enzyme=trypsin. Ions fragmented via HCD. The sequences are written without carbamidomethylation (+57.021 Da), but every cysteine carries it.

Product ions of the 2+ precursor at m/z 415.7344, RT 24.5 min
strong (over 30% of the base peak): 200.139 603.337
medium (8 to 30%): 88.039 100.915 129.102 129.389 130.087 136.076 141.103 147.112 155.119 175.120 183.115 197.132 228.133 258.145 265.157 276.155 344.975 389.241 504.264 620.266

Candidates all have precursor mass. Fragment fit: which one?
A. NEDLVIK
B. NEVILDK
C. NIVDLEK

Option C: NIVDLEK. The matched b and y ions number 1 for A, 1 for B and 6 for C.

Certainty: 98%
What each peak is: 88.039 = Imm-D; 129.102 = y1-H2O; 130.087 = y1-NH3; 147.112 = y1; 200.139 = a2; 228.133 = b2; 258.145 = y2-H2O; 276.155 = y2; 389.241 = y3; 504.264 = y4; 603.337 = y5